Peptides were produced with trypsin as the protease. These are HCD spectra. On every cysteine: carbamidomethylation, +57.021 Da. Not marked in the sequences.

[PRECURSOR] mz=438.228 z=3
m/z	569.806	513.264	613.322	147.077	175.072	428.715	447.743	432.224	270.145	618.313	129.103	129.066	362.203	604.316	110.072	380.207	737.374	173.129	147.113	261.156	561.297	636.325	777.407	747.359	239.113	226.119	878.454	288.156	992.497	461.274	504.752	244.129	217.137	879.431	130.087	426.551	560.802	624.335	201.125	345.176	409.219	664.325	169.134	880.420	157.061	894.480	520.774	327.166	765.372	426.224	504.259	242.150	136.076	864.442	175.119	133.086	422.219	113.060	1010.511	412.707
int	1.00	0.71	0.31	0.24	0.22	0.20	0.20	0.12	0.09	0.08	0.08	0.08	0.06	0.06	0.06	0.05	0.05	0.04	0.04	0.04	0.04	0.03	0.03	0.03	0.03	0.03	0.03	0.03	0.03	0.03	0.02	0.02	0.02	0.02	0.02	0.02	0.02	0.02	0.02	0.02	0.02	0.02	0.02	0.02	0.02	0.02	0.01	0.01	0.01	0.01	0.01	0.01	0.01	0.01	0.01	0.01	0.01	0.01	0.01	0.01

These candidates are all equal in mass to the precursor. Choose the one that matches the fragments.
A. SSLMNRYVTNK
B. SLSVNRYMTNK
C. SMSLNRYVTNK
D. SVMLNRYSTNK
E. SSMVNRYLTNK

A - SSLMNRYVTNK. Series b and y, matched ions: 13 for A, 7 for B, 9 for C, 5 for D and 6 for E.

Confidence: 0.99
Ion assignments:
y9++	569.806
y8++	513.264
y10++	613.322
a2	147.077
b2	175.072
y7++	447.743
precursor-H2O+++	432.224
b3-H2O	270.145
y1-H2O	129.103
y3	362.203
y10-H2O++	604.316
y9+++	380.207
int SL-CO	173.129
y1	147.113
y2	261.156
y9-NH3++	561.297
b3	288.156
y4	461.274
y8-NH3++	504.752
y2-NH3	244.129
y1-NH3	130.087
y9-H2O++	560.802
y5	624.335
int SL	201.125
b6++	345.176
y10+++	409.219
b2-H2O	157.061
y7	894.480
y8-H2O++	504.259
imm. Y	136.076